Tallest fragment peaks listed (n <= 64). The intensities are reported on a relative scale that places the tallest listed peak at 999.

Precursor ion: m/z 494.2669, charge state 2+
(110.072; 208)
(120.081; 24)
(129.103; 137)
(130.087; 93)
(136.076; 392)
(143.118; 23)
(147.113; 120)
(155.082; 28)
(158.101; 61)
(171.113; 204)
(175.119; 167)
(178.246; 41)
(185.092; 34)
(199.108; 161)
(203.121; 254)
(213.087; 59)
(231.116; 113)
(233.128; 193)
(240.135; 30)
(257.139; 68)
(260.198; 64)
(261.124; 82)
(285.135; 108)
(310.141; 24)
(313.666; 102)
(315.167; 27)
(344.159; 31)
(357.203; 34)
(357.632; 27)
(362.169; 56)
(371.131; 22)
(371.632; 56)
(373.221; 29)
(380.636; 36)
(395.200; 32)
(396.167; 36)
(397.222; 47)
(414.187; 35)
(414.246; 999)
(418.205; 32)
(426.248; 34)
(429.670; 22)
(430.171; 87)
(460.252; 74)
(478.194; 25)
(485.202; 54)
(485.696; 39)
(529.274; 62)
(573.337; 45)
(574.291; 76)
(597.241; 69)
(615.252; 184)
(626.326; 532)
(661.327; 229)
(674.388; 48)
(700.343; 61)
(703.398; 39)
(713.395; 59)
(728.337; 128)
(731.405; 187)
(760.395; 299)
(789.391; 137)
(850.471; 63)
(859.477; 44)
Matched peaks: [(110.07, "Imm-H"), (120.08, "Imm-F"), (129.10, "y_1-H2O"), (130.09, "y_1-NH3"), (147.11, "y_1"), (257.14, "a_2"), (260.20, "y_2"), (285.14, "b_2"), (396.17, "b_3-H2O"), (597.24, "b_5-H2O"), (615.25, "b_5"), (700.34, "a_6"), (703.40, "y_6"), (728.34, "b_6"), (850.47, "y_7")]
Suggested sequence: HFESNILK
Certainty: 0.99
Precursor error: +0.7 ppm; Matched intensity: 20%; Bond coverage: 5 of 7
Further peaks fit a co-eluting peptide: TPYPDPAAR, charge 2, m/z 494.25; its peaks: y_1 175.12, b_2 199.11, b_3 362.17, y_4 414.25, y_5 529.27, y_6 626.33, y_7 789.39

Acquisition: Organism of origin: Moorella thermoacetica ATCC 39073. Cleavage enzyme: trypsin. Data were collected with HCD fragmentation on Orbitrap Fusion Lumos.